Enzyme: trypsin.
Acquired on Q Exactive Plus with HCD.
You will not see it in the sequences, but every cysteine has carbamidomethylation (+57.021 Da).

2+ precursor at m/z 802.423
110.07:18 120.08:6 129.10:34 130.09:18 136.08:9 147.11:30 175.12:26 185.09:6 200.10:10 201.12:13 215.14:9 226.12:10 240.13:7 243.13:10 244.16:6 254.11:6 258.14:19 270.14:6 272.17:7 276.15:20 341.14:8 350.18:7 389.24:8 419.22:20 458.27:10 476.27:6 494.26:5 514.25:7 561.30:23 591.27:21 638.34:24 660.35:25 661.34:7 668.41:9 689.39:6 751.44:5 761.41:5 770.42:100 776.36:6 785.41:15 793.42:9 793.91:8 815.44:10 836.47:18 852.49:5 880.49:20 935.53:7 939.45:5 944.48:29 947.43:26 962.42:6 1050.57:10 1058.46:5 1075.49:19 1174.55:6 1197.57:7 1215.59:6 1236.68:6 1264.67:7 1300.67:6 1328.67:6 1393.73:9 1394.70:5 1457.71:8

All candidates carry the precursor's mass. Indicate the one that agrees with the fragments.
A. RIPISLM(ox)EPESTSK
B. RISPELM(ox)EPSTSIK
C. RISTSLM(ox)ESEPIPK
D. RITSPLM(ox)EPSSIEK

Select D (RITSPLM(ox)EPSSIEK). Matching b and y ions: 2 for A, 3 for B, 4 for C and 12 for D.

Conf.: very strong, 99%
Peaks accounted for:
y1-H2O 129.10
y1-NH3 130.09
y1 147.11
y2-H2O 258.14
y2 276.15
y3 389.24
b4 458.27
y4 476.27
int(PSSIE) 514.25
y6 660.35
b6 668.41
precursor-CH4SO++ 770.42
precursor-H2O++ 793.42
precursor-NH3++ 793.91
b7 815.44
b8-CH4SO 880.49
b8 944.48
b11-H2O 1197.57
b11 1215.59
b12 1328.67
b13-CH4SO 1393.73
b13 1457.71